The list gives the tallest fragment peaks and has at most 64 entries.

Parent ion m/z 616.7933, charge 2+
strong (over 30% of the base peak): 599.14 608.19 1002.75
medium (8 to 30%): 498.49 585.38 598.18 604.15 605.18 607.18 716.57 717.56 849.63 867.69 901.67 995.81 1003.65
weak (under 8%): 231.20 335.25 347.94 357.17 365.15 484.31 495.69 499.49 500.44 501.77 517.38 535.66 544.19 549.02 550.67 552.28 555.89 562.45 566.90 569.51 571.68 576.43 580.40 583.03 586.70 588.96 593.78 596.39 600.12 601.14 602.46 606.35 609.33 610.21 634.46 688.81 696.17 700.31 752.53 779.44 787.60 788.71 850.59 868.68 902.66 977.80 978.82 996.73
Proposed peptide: TETNAFAYSTK
Confidence in the match: 0.99
Modifications: none | Chemical formula: C54H81N13O20 | Precursor mass error: -0.0 ppm | Explained intensity: 37% | Cleavages seen: 6 of 10 | Measured neutral mass: 1231.572 Da
Fragment matches:
* 608.19 = prec-H2O++
* 1002.75 = y9+
* 1003.65 = y9+ iso1
* 716.57 = y6+
* 498.49 = y4+
* 901.67 = y8+
* 569.51 = y5+
* 902.66 = y8+ iso1
* 517.38 = b5+
* 231.20 = b2+
* 787.60 = y7+

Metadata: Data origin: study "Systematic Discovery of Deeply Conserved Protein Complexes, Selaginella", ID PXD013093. The sample derives from Selaginella moellendorffii. The sample: run type: fraction series; material: green tissue; extract: native protein extract, size exclusion chromatography; fraction: SEC fraction 03. The proteins had been digested by trypsin. For these measurements the instrument was Orbitrap Fusion Lumos. Fragment tolerance: 0.5 m/z.